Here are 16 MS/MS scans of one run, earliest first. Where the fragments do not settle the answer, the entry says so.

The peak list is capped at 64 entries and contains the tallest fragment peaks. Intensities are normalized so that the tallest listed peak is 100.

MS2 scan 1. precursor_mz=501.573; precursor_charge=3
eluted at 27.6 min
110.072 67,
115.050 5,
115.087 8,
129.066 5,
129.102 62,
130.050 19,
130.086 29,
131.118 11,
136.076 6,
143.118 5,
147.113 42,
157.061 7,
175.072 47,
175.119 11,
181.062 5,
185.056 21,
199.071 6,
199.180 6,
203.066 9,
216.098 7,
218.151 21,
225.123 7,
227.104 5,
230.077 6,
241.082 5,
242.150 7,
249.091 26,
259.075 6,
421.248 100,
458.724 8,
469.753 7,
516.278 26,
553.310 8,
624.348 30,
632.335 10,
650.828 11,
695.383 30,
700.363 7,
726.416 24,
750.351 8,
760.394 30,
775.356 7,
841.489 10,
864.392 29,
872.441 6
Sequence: DSSQEDPREVAAAK - good
Mods: none
Calculated monoisotopic mass: 1501.7009 Da
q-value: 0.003
Peak identities:
y(8)++ 421.248
y(1)-H2O 129.102
a(2) 175.072
y(1) 147.113
int. PREVAA 624.348
y(1)-NH3 130.086
y(2) 218.151
b(2)-H2O 185.056
y(12)++ 650.828
y(8) 841.489
b(2) 203.066
int. PREVA 553.310
int. VAA 242.150
y(9)-H2O++ 469.753

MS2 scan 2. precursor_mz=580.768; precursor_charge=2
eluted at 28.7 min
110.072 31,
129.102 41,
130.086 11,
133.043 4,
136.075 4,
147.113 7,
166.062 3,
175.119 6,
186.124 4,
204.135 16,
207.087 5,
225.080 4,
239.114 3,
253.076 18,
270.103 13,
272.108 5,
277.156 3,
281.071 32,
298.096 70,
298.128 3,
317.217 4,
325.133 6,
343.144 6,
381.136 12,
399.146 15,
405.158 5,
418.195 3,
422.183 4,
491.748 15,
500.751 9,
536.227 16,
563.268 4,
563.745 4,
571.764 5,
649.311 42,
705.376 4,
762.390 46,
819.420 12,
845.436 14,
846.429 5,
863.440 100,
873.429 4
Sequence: C[Carbamidomethyl]HTILNC[Carbamidomethyl]SR - firm
Mods: carbamidomethylation on C1 and carbamidomethylation on C7
Calculated monoisotopic mass: 1159.5226 Da
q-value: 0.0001
Peak identities:
y(7) 863.440
b(2) 298.096
y(6) 762.390
y(5) 649.311
imm(H) 110.072
y(4) 536.227
b(3) 399.146
y(8)-H2O++ 491.748
y(7)-H2O 845.436
a(2) 270.103
b(3)-H2O 381.136
y(8)++ 500.751
y(1) 175.119
y(7)-NH3 846.429
precursor-H2O++ 571.764
y(3)-NH3 405.158
a(1) 133.043
y(3) 422.183
int. HT 239.114

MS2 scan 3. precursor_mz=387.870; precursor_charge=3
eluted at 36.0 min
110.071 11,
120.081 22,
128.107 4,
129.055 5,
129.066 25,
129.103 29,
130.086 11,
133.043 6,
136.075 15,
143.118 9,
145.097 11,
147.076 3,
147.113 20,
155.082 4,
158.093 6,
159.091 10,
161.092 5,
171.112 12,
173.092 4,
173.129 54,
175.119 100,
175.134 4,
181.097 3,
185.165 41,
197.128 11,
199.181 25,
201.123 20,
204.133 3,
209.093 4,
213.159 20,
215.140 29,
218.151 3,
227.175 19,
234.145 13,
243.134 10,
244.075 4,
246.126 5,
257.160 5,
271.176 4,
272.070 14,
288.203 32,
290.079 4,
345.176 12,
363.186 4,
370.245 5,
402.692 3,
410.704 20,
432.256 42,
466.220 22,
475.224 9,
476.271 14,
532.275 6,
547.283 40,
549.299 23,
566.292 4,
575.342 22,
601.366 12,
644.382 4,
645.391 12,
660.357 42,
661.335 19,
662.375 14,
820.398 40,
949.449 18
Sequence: VLEC[Carbamidomethyl]LDKER - firm
Mods: carbamidomethylation on C4
Calculated monoisotopic mass: 1160.5860 Da
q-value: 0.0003
Peak identities:
y(1) 175.119
y(3) 432.256
a(2) 185.165
y(4) 547.283
y(6) 820.398
y(7)-H2O++ 466.220
y(6)++ 410.704
b(2) 213.159
y(7) 949.449
y(7)++ 475.224
y(1)-NH3 158.093
imm(C(cam)) 133.043

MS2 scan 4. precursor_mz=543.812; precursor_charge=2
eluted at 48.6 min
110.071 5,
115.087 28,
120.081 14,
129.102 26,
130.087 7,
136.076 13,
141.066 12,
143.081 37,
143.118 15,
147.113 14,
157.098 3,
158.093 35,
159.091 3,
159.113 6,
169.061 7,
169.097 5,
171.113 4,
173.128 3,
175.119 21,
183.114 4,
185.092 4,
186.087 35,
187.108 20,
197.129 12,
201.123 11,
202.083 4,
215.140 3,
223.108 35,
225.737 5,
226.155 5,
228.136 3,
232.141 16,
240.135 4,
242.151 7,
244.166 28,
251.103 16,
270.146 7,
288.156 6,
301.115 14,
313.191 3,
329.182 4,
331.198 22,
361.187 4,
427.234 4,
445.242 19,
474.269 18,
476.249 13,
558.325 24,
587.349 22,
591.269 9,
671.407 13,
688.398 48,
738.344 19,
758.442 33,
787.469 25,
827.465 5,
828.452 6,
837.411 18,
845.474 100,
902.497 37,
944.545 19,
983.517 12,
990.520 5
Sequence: AAVSSLINSPK - firm
Mods: none
Calculated monoisotopic mass: 1085.6081 Da
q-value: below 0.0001
Peak identities:
y(8) 845.474
b(2) 143.081
y(7) 758.442
a(2) 115.087
y(2) 244.166
y(1)-H2O 129.102
y(5) 558.325
y(3) 331.198
y(9) 944.545
y(4) 445.242
y(1) 147.113
y(6) 671.407
int. SSL-H2O 270.146
y(1)-NH3 130.087
b(3) 242.151
y(8)-NH3 828.452
int. SSL 288.156
y(2)-H2O 226.155
y(8)-H2O 827.465
b(4) 329.182
y(4)-H2O 427.234
y(3)-H2O 313.191
Probably mixed in: NADVTLIEGR [z=2] - y(1) 175.119, b(2) 186.087, y(2) 232.141, b(3) 301.115, y(4) 474.269, y(5) 587.349, y(6) 688.398, y(7) 787.469, y(8) 902.497

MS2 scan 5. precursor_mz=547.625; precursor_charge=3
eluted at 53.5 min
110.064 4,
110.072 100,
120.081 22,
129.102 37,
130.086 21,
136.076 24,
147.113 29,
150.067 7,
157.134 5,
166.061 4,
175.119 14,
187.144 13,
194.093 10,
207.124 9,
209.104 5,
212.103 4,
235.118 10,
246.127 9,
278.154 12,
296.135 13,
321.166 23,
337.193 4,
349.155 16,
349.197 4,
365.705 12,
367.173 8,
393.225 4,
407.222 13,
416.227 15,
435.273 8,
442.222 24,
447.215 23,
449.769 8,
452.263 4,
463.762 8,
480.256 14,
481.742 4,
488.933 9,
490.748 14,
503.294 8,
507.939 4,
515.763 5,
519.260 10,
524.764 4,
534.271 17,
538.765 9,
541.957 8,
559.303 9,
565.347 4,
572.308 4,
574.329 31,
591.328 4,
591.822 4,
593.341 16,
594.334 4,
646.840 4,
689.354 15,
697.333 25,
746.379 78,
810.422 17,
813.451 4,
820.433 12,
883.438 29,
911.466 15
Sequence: TGHALLHTLYGQAMK - firm
Mods: none
Calculated monoisotopic mass: 1639.8504 Da
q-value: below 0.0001
Peak identities:
imm(H) 110.072
y(1)-H2O 129.102
y(1) 147.113
y(6) 697.333
imm(Y) 136.076
y(1)-NH3 130.086
y(7) 810.422
y(5) 534.271
b(6) 593.341
y(8) 911.466
b(8)++ 416.227
b(5) 480.256
b(3) 296.135
b(8)-H2O++ 407.222
b(7)++ 365.705
y(2) 278.154
int. HALL 435.273
b(4) 367.173
b(9)-H2O++ 463.762
int. HA 209.104
y(9)-H2O++ 515.763
b(12)++ 646.840
a(6) 565.347
a(5) 452.263
y(9)++ 524.764
y(10)-H2O++ 572.308

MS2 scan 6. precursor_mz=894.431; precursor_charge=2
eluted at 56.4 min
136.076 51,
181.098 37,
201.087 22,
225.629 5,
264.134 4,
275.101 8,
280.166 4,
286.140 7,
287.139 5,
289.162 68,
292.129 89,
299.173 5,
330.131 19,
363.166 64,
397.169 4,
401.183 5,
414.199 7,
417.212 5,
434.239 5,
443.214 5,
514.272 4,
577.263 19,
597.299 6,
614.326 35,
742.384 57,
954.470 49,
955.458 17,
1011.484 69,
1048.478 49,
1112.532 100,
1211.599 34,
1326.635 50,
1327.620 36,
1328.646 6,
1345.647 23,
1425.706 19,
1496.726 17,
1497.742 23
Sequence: AEELPSIPATSAESEEK - good
Mods: none
Calculated monoisotopic mass: 1786.8473 Da
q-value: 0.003
Peak identities:
y(10) 1048.478
y(13) 1345.647
b(2) 201.087
b(3) 330.131
b(4) 443.214

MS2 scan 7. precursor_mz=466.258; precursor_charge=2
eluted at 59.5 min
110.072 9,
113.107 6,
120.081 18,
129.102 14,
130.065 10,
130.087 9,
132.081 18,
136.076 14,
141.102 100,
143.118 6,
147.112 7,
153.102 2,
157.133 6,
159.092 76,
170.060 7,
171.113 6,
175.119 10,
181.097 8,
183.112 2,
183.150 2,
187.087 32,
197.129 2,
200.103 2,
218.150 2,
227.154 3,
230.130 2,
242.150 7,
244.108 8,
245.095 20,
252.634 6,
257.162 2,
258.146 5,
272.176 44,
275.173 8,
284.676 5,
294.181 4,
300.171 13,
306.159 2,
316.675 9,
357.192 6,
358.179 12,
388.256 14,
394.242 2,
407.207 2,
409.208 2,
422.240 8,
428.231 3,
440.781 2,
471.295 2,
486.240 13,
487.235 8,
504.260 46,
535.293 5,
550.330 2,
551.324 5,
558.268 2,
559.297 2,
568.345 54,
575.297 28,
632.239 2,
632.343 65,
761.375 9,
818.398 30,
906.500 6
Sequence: LWPM[Oxidation]LQK - firm
Mods: oxidation on M4
Calculated monoisotopic mass: 930.4997 Da
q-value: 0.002
Peak identities:
imm(W) 159.092
y(5) 632.343
y(5)-CH4SO 568.345
a(2) 272.176
y(1)-H2O 129.102
y(3) 388.256
b(2) 300.171
int. PM[Oxidation]LQ 486.240
int. PM[Oxidation]L 358.179
y(1)-NH3 130.087
y(5)++ 316.675
y(2) 275.173
y(1) 147.112
y(4) 535.293
y(5)-CH4SO++ 284.676
y(2)-NH3 258.146
y(2)-H2O 257.162
y(4)-CH4SO 471.295
Probably mixed in: LGWAPTMR [z=2] - b(2) 171.113, y(1) 175.119, y(2) 306.159, b(3) 357.192, y(3) 407.207, b(4) 428.231, y(4) 504.260, y(5) 575.297, y(6) 761.375, y(7) 818.398

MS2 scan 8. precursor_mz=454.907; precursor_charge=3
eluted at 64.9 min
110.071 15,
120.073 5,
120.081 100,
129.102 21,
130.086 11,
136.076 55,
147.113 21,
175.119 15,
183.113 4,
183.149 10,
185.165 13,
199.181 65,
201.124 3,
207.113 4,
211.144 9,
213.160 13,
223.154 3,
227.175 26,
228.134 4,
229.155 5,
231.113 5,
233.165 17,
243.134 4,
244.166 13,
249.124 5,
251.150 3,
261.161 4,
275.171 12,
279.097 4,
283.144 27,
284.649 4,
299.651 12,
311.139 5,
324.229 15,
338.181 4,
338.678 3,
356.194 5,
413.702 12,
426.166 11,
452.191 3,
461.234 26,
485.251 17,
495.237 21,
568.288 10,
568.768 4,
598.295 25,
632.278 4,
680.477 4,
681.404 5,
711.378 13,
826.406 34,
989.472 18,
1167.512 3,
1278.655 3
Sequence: LLFYDLHGEGAK - firm
Mods: none
Calculated monoisotopic mass: 1361.6980 Da
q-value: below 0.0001
Peak identities:
imm(F) 120.081
a(2) 199.181
imm(Y) 136.076
y(8) 826.406
int. FY-CO 283.144
b(2) 227.175
y(5) 461.234
y(6) 598.295
y(1)-H2O 129.102
y(1) 147.113
y(9)++ 495.237
y(9) 989.472
int. LF-CO 233.165
imm(H) 110.071
y(7) 711.378
y(6)++ 299.651
y(3) 275.171
y(8)++ 413.702
y(1)-NH3 130.086
int. FYD 426.166
int. FY 311.139
y(7)++ 356.194
int. LF 261.161
y(10)++ 568.768
int. YD 279.097
int. LH 251.150
int. LH-CO 223.154
y(2)-NH3 201.124

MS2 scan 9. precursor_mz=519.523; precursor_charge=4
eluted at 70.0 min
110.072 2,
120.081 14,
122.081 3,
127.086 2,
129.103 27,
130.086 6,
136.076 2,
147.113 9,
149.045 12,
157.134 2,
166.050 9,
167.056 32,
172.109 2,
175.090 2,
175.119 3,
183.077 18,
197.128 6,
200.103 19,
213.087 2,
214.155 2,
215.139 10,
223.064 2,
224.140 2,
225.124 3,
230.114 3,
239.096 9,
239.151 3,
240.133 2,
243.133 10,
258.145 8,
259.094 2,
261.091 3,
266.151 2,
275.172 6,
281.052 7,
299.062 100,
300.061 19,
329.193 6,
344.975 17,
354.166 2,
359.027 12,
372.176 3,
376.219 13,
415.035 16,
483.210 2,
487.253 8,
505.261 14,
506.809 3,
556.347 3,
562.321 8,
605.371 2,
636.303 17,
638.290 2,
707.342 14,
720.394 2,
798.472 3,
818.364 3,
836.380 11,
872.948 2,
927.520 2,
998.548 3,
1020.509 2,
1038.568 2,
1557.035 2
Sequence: AQLEELKKDALEAMETQK - firm
Mods: none
Calculated monoisotopic mass: 2074.0616 Da
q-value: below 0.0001
Peak identities:
y(1)-H2O 129.103
b(2) 200.103
b(2)-NH3 183.077
y(5) 636.303
y(6) 707.342
y(4) 505.261
y(3) 376.219
y(7) 836.380
y(1) 147.113
y(2)-NH3 258.145
y(4)-H2O 487.253
y(1)-NH3 130.086
y(2) 275.172
int. LEE 372.176
y(7)-H2O 818.364
b(13)++ 720.394
y(9) 1020.509
y(15)-H2O++ 872.948
a(2) 172.109
int. LEE-H2O 354.166

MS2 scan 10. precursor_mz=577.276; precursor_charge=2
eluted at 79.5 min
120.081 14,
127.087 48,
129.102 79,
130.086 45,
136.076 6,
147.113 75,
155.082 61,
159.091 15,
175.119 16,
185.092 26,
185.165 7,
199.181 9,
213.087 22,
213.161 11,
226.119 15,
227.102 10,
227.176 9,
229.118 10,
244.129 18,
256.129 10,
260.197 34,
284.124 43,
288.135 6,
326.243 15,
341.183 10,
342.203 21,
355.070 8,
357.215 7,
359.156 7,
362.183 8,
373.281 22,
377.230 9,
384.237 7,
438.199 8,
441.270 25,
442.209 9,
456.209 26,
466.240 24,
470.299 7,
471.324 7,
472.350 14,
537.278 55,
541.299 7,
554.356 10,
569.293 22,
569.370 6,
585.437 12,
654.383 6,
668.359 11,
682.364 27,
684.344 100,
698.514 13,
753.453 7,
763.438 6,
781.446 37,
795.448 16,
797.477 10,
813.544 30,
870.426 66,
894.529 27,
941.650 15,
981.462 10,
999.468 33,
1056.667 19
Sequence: GPEWFASFGR - firm
Mods: none
Calculated monoisotopic mass: 1152.5352 Da
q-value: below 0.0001
Peak identities:
y(6) 684.344
y(7) 870.426
b(2) 155.082
y(5) 537.278
a(2) 127.087
b(3) 284.124
y(8) 999.468
y(4) 466.240
y(1) 175.119
imm(W) 159.091
imm(F) 120.081
y(8)-H2O 981.462
a(3) 256.129
y(3)-NH3 362.183

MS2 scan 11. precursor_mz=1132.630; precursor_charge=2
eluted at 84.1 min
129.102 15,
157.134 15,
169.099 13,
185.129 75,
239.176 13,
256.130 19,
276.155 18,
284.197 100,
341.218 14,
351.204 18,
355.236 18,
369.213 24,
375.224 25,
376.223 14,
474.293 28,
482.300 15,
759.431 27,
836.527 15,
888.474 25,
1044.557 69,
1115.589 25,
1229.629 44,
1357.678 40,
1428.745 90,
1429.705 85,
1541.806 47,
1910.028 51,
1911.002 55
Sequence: ALVAPASLIAQNAGVEGEVVVEK - firm
Mods: none
Calculated monoisotopic mass: 2263.2424 Da
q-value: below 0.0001
Peak identities:
b(3) 284.197
y(14) 1428.745
b(2) 185.129
y(10) 1044.557
y(19) 1910.028
y(15) 1541.806
y(12) 1229.629
y(13) 1357.678
y(4) 474.293
y(7) 759.431
y(3) 375.224
y(11) 1115.589
y(8) 888.474
int. PASL 369.213
int. PAS 256.130
b(4) 355.236
y(2) 276.155
a(2) 157.134
int. PASLI 482.300
b(9) 836.527
y(1)-H2O 129.102
int. AP 169.099

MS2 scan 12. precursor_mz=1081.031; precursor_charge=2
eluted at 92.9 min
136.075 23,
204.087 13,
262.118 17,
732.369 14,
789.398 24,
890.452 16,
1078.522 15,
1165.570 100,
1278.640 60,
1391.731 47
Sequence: TSYGFDVLLSSTTGPAFNAGR - good
Mods: none
Calculated monoisotopic mass: 2160.0487 Da
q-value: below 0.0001
Peak identities:
y(12) 1165.570
y(13) 1278.640
y(14) 1391.731
y(8) 789.398
imm(Y) 136.075
int. FN 262.118
y(9) 890.452
y(11) 1078.522
y(7) 732.369

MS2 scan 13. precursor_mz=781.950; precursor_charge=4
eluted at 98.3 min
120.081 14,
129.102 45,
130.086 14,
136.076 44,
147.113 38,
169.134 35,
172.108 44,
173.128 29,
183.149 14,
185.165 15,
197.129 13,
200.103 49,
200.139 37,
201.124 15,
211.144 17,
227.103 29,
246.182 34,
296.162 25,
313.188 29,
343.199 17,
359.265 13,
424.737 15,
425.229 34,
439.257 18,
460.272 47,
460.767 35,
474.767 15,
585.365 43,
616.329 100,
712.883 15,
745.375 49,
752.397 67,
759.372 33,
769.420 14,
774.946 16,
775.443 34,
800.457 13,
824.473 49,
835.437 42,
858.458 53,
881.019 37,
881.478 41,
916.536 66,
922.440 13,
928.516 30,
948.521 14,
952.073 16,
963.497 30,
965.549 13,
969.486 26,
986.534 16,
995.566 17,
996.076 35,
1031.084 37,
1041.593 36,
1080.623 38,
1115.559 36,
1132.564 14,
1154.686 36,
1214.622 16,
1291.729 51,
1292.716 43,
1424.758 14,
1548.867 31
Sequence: QAIVDKNPVVASAALVSGIHLLQTNPEIVK - firm
Mods: none
Calculated monoisotopic mass: 3123.7656 Da
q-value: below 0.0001
Peak identities:
b(7)-NH3 752.397
y(17)++ 916.536
y(11) 1291.729
y(15)++ 824.473
b(2) 200.103
y(1)-H2O 129.102
a(2) 172.108
y(5) 585.365
y(21)++ 1080.623
y(1) 147.113
y(16)++ 881.019
y(20)++ 1031.084
y(9) 1041.593
y(10) 1154.686
int. PV-CO 169.134
b(8)-NH3++ 425.229
y(2) 246.182
y(14) 1548.867
y(8) 928.516
int. PE 227.103
b(3) 313.188
b(3)-NH3 296.162
int. PEIV 439.257
int. VDK 343.199
y(19)++ 995.566
y(18)++ 952.073
y(14)++ 774.946
b(8)-H2O++ 424.737
b(9)-NH3++ 474.767
b(7) 769.420
b(9)-NH3 948.521
y(1)-NH3 130.086
int. PV 197.129
y(7) 800.457
y(3) 359.265
b(9) 965.549
Probably mixed in: TMLGENLYPLVEQLEPETAAK [z=3] - y(6) 616.329, y(7) 745.375, b(7) 759.372, y(8) 858.458, b(8) 922.440, y(10) 1115.559, y(11) 1214.622, y(13) 1424.758

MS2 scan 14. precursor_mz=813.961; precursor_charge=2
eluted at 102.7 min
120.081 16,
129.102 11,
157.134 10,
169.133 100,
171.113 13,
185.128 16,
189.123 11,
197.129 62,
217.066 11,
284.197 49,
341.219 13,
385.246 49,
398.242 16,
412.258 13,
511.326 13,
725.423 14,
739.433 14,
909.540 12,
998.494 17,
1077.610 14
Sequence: IAVNILDVAVSM[Oxidation]PVIG - firm
Mods: oxidation on M12
Calculated monoisotopic mass: 1625.9062 Da
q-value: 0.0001
Peak identities:
int. PV-CO 169.133
int. PV 197.129
b(3) 284.197
y(4) 385.246
b(2) 185.128
b(4) 398.242
y(8)-CH4SO 725.423
b(7) 739.433
int. NIL 341.219
b(5) 511.326
y(2)-H2O 171.113
b(9) 909.540
y(2) 189.123
a(2) 157.134

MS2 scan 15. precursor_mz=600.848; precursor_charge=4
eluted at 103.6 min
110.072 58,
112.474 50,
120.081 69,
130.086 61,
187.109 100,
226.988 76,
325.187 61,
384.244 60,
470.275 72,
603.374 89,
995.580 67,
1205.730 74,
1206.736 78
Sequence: VSSLFSHPNLLPLLDHAIISVK - tentative
Peak identities:
b(2) 187.109
y(11)++ 603.374
y(11) 13C 1206.736
y(11) 1205.730
imm(F) 120.081
y(1)-NH3 130.086
int. PNL 325.187
y(7)++ 384.244
imm(H) 110.072

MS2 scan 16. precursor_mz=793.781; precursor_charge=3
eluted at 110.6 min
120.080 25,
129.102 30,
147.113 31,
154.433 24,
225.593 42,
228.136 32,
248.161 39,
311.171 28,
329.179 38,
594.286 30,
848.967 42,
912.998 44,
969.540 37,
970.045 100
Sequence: INTLLQGYSGIRFEILEAITK - good
Mods: none
Calculated monoisotopic mass: 2378.3209 Da
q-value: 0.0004
Peak identities:
y(16)++ 912.998
y(15)++ 848.967
y(2) 248.161
b(3) 329.179
y(17)++ 969.540
b(2) 228.136
y(1) 147.113
y(1)-H2O 129.102
b(3)-H2O 311.171
imm(F) 120.080

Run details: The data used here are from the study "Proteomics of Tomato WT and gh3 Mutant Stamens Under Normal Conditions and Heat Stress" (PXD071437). Sampled organism(s): Solanum lycopersicum. Experimental condition: strain: Micro-Tom; material: stamens from 10 mm floral buds. Digestion was done with trypsin. MS/MS acquired on Q Exactive.